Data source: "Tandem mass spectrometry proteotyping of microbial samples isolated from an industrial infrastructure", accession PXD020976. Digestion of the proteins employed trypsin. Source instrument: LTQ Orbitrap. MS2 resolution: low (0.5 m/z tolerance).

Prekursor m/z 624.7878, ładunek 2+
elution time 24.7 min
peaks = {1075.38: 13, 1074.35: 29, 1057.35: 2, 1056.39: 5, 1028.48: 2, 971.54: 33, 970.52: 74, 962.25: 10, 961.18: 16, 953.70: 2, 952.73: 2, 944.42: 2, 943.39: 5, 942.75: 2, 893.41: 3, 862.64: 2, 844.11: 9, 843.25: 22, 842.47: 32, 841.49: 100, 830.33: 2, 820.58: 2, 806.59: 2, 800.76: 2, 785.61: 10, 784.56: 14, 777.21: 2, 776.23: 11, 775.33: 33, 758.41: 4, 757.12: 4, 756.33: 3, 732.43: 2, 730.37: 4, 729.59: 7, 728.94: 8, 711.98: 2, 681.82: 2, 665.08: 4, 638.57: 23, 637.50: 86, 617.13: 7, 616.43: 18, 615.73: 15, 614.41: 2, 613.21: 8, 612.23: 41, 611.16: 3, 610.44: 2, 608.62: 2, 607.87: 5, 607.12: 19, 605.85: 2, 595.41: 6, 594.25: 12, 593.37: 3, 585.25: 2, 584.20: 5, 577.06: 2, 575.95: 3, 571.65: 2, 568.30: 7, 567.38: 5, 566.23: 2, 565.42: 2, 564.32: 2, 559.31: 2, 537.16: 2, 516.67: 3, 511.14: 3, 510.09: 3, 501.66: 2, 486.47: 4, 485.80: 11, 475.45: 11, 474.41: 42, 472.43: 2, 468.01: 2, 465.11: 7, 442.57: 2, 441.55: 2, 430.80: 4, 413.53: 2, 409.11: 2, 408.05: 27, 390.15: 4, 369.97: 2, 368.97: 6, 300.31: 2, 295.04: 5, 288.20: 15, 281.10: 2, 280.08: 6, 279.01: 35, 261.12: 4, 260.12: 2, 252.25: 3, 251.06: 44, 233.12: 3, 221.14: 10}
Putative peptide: DYEGFYWIR
Match probability: 99%
Modifications: none
Molecular formula: C61H77N13O16
Monoisotopic mass: 1247.5611 Da
Cleavages seen: 7 of 8
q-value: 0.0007
Observed mass: 1247.561 Da
Residues the ladder does not order: D1-Y2
Peaks accounted for:
841.49 → y6
637.50 → y4
970.52 → y7
251.06 → a2
474.41 → y3
612.23 → b5
279.01 → b2
775.33 → b6
971.54 → y7 isotope
842.47 → y6 isotope
1074.35 → b8
408.05 → b3
638.57 → y4 isotope
961.18 → b7
615.73 → precursor-H2O 2+
288.20 → y2
784.56 → y5
1075.38 → b8 isotope
594.25 → b5-H2O
485.80 → y7 2+
776.23 → b6 isotope
475.45 → y3 isotope
962.25 → b7 isotope
613.21 → b5 isotope
465.11 → b4
595.41 → b5-H2O isotope
943.39 → b7-H2O
1056.39 → b8-H2O
261.12 → b2-H2O
390.15 → b3-H2O
944.42 → b7-H2O isotope
409.11 → b3 isotope
1057.35 → b8-H2O isotope